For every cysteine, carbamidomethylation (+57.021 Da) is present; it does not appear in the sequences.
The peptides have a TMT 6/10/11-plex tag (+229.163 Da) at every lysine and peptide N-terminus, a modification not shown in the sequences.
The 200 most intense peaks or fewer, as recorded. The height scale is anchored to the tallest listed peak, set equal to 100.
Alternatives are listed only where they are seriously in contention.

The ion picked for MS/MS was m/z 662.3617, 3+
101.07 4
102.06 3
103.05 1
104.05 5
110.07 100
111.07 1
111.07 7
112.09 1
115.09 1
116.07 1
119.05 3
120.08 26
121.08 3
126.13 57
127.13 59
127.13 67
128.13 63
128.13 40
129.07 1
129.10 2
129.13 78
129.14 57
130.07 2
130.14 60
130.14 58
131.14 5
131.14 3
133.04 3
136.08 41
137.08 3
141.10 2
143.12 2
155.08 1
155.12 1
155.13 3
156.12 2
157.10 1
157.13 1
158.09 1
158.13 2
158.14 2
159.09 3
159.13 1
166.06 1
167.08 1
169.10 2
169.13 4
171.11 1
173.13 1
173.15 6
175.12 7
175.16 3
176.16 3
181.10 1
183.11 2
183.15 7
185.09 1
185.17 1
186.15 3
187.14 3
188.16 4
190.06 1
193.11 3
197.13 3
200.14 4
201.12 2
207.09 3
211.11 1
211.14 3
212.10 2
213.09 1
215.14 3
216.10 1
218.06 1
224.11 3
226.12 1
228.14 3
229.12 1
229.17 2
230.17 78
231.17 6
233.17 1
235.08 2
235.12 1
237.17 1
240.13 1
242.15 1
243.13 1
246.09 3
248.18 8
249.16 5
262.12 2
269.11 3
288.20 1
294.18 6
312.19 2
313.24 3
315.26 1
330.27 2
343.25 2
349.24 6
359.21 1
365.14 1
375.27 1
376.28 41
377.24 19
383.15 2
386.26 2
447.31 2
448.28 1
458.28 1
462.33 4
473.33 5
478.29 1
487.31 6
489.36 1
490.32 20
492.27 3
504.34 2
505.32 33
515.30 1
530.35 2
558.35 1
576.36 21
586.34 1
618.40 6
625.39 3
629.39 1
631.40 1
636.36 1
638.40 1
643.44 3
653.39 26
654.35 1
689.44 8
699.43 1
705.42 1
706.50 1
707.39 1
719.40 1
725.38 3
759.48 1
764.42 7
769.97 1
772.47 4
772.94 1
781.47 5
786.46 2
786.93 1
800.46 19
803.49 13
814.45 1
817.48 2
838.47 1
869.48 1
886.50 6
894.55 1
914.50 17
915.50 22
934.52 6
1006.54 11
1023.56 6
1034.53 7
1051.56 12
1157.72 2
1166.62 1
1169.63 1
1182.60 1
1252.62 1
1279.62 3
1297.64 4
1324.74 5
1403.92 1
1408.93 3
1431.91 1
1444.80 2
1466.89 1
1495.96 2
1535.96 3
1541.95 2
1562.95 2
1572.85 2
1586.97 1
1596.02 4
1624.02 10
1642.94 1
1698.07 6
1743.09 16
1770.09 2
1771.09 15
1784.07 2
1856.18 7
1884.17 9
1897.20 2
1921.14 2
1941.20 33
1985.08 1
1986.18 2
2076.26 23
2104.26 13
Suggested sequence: FIYFNHMNLAEK [confident]
Chemical formula: C88[13C]8H143N19[15N]2O22S; Bond coverage: 11 of 11; Protein: Vacuolar fusion protein CCZ1 homolog (CCZ1, P86791); Residues: 378-389; Protein's organism: Homo sapiens; Neutral mass: 1984.063 Da
Ions assigned:
- 102.06: E immonium
- 104.05: M immonium
- 110.07: H immonium
- 111.07: H immonium+i
- 120.08: F immonium
- 121.08: F immonium+i
- 126.13: tag reporter
- 127.13: tag reporter
- 127.13: tag reporter
- 128.13: tag reporter
- 128.13: tag reporter
- 129.13: tag reporter
- 129.14: tag reporter
- 130.14: tag reporter
- 130.14: tag reporter
- 131.14: tag reporter
- 131.14: tag reporter
- 136.08: Y immonium
- 137.08: Y immonium+i
- 200.14: internal-NL-CO
- 228.14: internal-NL
- 230.17: whole tag
- 231.17: whole tag+i
- 246.09: internal-MN
- 262.12: internal-FN
- 269.11: internal-HM
- 349.24: a1
- 376.28: y1
- 377.24: b1
- 383.15: internal-NHM
- 462.33: a2
- 487.31: y2-H2O
- 490.32: b2
- 505.32: y2
- 558.35: y3-H2O
- 576.36: y3
- 625.39: a3
- 653.39: b3
- 689.44: y4
- 772.47: a4
- 786.46: y5-NH3
- 800.46: b4
- 803.49: y5
- 886.50: a5
- 914.50: b5
- 934.52: y6
- 1023.56: a6
- 1034.53: b6-NH3
- 1051.56: b6
- 1182.60: b7
- 1279.62: b8-NH3
- 1985.08: p

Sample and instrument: Species: Homo sapiens. Sample conditions: strain: iPSC line with NKX2-1 GFP and SFTPC tdTomato reporters; material: iPSC-derived alveolar epithelial type 2 cells; genotype: doxycycline-inducible KRAS G12D in AAVS1; extract: whole proteome; tmt mix: doxycycline vs vehicle. Digestion: trypsin. The instrument in this experiment was Q Exactive HF-X. Fragment m/z values are singly charged equivalents where a charge could be assigned, and as recorded otherwise.